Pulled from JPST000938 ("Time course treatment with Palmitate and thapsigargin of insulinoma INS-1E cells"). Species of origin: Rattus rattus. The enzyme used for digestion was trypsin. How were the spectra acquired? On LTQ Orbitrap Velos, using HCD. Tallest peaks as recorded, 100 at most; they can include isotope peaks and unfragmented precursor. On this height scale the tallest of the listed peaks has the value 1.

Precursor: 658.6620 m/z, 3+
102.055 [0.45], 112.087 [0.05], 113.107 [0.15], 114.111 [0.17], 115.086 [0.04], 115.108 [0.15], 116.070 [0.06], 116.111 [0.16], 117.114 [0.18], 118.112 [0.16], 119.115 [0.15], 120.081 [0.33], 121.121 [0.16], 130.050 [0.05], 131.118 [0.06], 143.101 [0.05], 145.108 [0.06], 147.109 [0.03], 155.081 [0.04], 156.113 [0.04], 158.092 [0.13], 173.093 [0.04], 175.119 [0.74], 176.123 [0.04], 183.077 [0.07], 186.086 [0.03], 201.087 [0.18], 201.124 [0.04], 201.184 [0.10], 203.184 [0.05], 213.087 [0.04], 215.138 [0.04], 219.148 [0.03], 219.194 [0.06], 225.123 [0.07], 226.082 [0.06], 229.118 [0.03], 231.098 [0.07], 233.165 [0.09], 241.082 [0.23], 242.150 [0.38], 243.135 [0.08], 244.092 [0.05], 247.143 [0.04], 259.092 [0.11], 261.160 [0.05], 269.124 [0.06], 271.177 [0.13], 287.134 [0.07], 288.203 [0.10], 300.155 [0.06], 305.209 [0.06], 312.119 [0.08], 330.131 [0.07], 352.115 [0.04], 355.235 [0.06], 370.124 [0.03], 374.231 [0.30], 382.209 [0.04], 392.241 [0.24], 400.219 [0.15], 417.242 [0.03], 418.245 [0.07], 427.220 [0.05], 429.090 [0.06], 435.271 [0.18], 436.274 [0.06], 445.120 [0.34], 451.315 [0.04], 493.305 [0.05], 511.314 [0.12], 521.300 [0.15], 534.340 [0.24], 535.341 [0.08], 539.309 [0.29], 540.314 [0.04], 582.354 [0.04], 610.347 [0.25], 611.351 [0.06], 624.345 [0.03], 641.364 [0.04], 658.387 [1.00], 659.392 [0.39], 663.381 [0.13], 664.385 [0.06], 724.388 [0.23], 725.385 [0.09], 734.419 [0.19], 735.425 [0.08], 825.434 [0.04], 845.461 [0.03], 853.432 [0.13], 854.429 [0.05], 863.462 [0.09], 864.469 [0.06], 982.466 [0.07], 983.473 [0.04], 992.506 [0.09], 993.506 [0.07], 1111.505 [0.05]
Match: (itraq8)-SFANEEEEAEVFLR - very strong
Theoretical neutral mass: 1972.9685 Da
Backbone bonds with an ion: 13 of 13
Order taken from the database: none
Peak labels: 175.119 -> y1, 102.055 -> immonium E, 539.309 -> b2, 610.347 -> b3, 392.241 -> b1, 534.340 -> y4, 724.388 -> b4, 241.082 -> int(EE-H2O), 734.419 -> y6, 435.271 -> y3, 201.087 -> int(EA), 117.114 -> reporter ion, 114.111 -> reporter ion, 118.112 -> reporter ion, 121.121 -> reporter ion, 116.111 -> reporter ion, 115.108 -> reporter ion, 521.300 -> b2-H2O, 113.107 -> reporter ion, 119.115 -> reporter ion, 853.432 -> b5, 158.092 -> y1-NH3, 663.381 -> y5, 271.177 -> y2-NH3, 511.314 -> a2, 259.092 -> int(EE), 288.203 -> y2, 233.165 -> int(FL-CO), 863.462 -> y7, 992.506 -> y8, 725.385 -> b4 iso1, 735.425 -> y6 iso1, 312.119 -> int(EEA-H2O), 535.341 -> y4 iso1, 418.245 -> y3-NH3, 993.506 -> y8 iso1, 330.131 -> int(EEA), 982.466 -> b6, 183.077 -> int(EA-H2O), 231.098 -> int(EE-CO), 226.082 -> int(NE-H2O), 664.385 -> y5 iso1, 300.155 -> int(AEV), 611.351 -> b3 iso1, 864.469 -> y7 iso1, 436.274 -> y3 iso1, 305.209 -> whole tag, 1111.505 -> b7, 112.087 -> immonium R-NH3, 854.429 -> b5 iso1, 244.092 -> int(NE), 261.160 -> int(FL), 540.314 -> b2 iso1, 176.123 -> y1 iso1, 582.354 -> a3, 201.124 -> int(EV-CO), 173.093 -> int(EA-CO), 247.143 -> int(VF), 983.473 -> b6 iso1, 825.434 -> a5, 229.118 -> int(EV), 845.461 -> y7-H2O, 186.086 -> int(AN), 219.148 -> int(VF-CO)